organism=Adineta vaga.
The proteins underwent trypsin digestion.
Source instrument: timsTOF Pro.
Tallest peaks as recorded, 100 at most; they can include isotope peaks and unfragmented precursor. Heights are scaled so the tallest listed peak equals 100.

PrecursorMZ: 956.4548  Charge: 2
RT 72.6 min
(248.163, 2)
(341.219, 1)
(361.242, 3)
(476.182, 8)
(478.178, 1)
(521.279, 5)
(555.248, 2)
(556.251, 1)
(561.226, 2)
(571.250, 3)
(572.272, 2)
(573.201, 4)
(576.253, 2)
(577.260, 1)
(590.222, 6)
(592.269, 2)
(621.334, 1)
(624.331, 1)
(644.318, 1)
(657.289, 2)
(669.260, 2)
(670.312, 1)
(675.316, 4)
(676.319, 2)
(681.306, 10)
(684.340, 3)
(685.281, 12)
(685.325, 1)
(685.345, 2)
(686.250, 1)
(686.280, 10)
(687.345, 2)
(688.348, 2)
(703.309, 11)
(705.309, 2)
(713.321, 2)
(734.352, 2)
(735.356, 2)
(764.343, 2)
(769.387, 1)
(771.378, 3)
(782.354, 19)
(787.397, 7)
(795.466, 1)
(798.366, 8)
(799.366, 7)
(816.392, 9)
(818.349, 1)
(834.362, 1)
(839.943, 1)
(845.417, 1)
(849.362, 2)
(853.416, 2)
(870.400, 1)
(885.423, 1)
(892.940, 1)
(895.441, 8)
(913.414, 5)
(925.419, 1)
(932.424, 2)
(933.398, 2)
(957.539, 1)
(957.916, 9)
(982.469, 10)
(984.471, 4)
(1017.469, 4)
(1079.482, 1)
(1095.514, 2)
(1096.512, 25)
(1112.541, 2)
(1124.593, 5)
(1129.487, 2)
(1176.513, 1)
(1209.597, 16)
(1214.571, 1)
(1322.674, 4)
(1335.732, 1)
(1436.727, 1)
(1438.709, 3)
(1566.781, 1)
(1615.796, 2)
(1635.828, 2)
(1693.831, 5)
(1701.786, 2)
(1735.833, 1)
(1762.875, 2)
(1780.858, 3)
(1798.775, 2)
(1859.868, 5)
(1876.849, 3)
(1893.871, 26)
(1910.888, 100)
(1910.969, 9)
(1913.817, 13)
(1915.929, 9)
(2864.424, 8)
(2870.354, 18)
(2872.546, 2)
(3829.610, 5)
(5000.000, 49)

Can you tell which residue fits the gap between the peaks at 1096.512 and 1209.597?
The two peaks differ by 113.085; this matches leucine or isoleucine (L/I), residue mass 113.084.

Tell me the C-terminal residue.
Lysine, symbol K.

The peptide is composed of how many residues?
The peptide is 16 residues long.

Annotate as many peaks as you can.
248.163 [y2 +TK]; 361.242 [y3 +I]; 521.279 [y4 +C(cam)]; 681.306 [y5 +C(cam)]; 782.354 [y6 +T]; 895.441 [y7 +I]; 982.469 [y8 +S]; 1096.512 [y9 +N]; 1209.597 [y10 +L]; 1322.674 [y11 +L]; 1436.727 [y12 +N]; 1693.831 [y14 +QE]; 1780.858 [y15 +S]; 476.182 [b4]; 590.222 [b5 +N]; 703.309 [b6 +L]; 816.392 [b7 +L]; 1017.469 [b9 +NS]; 764.343 [y6-H2O]; 1079.482 [y9-NH3]; 573.201 [b5-NH3]; 913.414 [b8-NH3]; 1112.541 [b10-H2O]; 1214.571 [b11-NH3]; 675.316 [a6]; 341.219 [int. NLL]; 676.319 [a6 isotope]

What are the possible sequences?
MSQENLLNSITC(cam)C(cam)ITK
Confidence: 0.99

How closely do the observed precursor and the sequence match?
The theoretical m/z is 956.4523, which gives an error of +2.6 ppm.

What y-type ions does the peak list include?
y2, y3, y4, y5, y6, y7, y8, y9, y10, y11, y12, y14 and y15.